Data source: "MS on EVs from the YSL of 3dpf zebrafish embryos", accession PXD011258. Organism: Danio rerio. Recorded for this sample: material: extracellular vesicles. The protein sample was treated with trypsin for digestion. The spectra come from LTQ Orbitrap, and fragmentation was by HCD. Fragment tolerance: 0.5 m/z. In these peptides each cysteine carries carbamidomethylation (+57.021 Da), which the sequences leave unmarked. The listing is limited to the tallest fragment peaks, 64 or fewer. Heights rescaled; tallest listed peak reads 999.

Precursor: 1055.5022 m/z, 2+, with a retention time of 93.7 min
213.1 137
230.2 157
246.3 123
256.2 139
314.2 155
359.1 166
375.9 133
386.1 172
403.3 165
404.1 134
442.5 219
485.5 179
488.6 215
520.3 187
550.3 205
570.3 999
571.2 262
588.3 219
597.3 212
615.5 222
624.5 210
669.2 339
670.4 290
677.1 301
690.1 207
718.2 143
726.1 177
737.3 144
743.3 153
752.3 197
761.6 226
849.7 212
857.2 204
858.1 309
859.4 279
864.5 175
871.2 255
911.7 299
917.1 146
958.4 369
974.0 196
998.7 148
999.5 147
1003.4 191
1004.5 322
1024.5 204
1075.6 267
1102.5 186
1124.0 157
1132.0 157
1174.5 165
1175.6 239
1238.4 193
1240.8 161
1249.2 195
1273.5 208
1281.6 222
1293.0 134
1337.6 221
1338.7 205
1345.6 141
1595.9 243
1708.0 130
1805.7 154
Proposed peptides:
#1 SSVEIDAAVYAM(+15.99)GMVPNPSR (confidence 0.80)
#2 SSVEIDAAVYAMGM(+15.99)VPNPSR (confidence 0.10)
Source protein: Apolipoprotein Bb, tandem duplicate 1 isoform X1 (apobb.1, A0A8M2B7H0)
Protein's organism: Danio rerio
Precursor neutral mass: 2108.990 Da
Fragment matches under the best match:
213.1 137 unassigned
230.2 157 unassigned
246.3 123 a3
256.2 139 b3-H2O
314.2 155 unassigned
359.1 166 y3
375.9 133 unassigned
386.1 172 unassigned
403.3 165 b4
404.1 134 unassigned
442.5 219 unassigned
485.5 179 unassigned
488.6 215 unassigned
520.3 187 unassigned
550.3 205 unassigned
570.3 999 y5
571.2 262 y5 M+1
588.3 219 unassigned
597.3 212 unassigned
615.5 222 unassigned
624.5 210 unassigned
669.2 339 y6
670.4 290 unassigned
677.1 301 unassigned
690.1 207 unassigned
718.2 143 unassigned
726.1 177 unassigned
737.3 144 unassigned
743.3 153 unassigned
752.3 197 unassigned
761.6 226 unassigned
849.7 212 unassigned
857.2 204 y8
858.1 309 unassigned
859.4 279 unassigned
864.5 175 unassigned
871.2 255 unassigned
911.7 299 unassigned
917.1 146 unassigned
958.4 369 unassigned
974.0 196 unassigned
998.7 148 unassigned
999.5 147 unassigned
1003.4 191 unassigned
1004.5 322 y9
1024.5 204 unassigned
1075.6 267 y10
1102.5 186 unassigned
1124.0 157 unassigned
1132.0 157 unassigned
1174.5 165 unassigned
1175.6 239 unassigned
1238.4 193 y11
1240.8 161 unassigned
1249.2 195 unassigned
1273.5 208 unassigned
1281.6 222 unassigned
1293.0 134 unassigned
1337.6 221 y12
1338.7 205 y12 M+1
1345.6 141 unassigned
1595.9 243 unassigned
1708.0 130 y16
1805.7 154 unassigned